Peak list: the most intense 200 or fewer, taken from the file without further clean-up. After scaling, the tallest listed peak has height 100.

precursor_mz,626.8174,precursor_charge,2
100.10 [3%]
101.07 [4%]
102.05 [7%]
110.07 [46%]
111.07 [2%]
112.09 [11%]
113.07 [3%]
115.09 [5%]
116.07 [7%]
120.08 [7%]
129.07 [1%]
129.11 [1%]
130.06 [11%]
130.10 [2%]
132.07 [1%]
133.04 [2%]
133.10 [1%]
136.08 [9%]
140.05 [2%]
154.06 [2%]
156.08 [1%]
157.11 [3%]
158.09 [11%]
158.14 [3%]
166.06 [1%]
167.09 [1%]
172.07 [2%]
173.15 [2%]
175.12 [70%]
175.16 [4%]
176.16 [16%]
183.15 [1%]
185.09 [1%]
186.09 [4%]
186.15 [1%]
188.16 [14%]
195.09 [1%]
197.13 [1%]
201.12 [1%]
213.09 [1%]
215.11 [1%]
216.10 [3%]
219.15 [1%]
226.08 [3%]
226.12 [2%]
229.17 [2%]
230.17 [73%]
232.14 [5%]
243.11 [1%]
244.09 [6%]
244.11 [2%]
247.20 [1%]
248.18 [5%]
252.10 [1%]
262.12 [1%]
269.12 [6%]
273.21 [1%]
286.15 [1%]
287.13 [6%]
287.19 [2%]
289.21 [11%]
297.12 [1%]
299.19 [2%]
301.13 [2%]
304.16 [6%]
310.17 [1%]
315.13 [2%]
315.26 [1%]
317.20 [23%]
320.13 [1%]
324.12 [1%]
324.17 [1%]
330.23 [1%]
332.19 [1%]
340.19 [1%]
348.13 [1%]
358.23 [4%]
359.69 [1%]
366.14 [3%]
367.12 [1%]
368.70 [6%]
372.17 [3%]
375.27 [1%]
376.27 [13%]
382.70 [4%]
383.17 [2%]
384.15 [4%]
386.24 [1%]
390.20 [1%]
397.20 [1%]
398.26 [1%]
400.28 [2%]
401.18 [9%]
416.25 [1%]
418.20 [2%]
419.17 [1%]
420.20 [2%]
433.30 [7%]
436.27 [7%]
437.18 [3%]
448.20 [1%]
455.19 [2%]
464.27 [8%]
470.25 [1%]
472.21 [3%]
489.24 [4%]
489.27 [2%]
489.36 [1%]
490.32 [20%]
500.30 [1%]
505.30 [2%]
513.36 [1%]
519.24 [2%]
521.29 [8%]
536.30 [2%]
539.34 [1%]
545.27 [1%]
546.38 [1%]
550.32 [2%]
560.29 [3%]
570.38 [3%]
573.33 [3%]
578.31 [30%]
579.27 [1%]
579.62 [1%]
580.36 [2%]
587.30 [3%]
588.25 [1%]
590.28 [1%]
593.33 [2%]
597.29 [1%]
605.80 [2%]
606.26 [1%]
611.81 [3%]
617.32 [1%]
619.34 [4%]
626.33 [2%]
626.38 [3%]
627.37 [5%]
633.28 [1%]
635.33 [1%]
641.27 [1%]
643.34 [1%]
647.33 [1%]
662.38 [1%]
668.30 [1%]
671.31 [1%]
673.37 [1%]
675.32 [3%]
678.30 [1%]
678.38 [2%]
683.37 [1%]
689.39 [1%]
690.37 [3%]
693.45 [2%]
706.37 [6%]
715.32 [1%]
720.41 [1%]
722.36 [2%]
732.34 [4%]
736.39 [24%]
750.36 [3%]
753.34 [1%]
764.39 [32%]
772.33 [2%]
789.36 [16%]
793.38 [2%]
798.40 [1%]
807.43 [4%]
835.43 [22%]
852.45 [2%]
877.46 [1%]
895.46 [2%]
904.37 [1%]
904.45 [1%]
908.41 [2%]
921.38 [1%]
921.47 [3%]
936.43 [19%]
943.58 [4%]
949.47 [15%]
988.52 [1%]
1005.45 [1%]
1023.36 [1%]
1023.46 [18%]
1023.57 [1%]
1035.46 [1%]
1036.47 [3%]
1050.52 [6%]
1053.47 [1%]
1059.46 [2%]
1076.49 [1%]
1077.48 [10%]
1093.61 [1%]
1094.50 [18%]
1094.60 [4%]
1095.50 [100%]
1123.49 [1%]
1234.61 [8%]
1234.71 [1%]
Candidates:
* [TMT6plex]-SFGGWANER (0.99)
Formula: C53[13C]4H82N15[15N]O16
Monoisotopic mass: 1251.6199 Da
Error: +0.3 ppm
Intensity explained: 44%
Backbone bonds with an ion: 8 of 8
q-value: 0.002
Organism: Nematostella vectensis
Neutral mass: 1251.620 Da
Order not shown by the fragments: none
Peaks accounted for: {"230.17": "whole tag", "175.12": "y1", "764.39": "b5", "578.31": "b4", "736.39": "a5", "317.20": "b1", "835.43": "b6", "936.43": "y8", "789.36": "y7", "949.47": "b7", "289.21": "a1", "158.09": "y1-NH3", "112.09": "imm R-NH3", "401.18": "y3-NH3", "464.27": "b2", "521.29": "b3", "120.08": "imm F", "102.05": "imm E", "436.27": "a2", "304.16": "y2", "287.13": "y2-NH3", "807.43": "a6", "732.34": "y6", "489.24": "y4", "157.11": "y1-H2O", "472.21": "y4-NH3", "921.47": "a7", "372.17": "internal-WAN", "675.32": "y5", "418.20": "y3", "772.33": "y7-NH3", "550.32": "a4", "301.13": "internal-GGW", "315.13": "internal-ANE", "129.11": "imm R", "286.15": "y2-H2O", "448.20": "internal-FGGW", "262.12": "internal-FGG", "297.12": "internal-ANE-H2O", "715.32": "y6-NH3"}

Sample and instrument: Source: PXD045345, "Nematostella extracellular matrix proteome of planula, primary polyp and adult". Species of origin: Nematostella vectensis. Sample details: material: decellularized mesoglea (extracellular matrix). Proteins were cut into peptides with trypsin. Mass spectrometer: Q Exactive.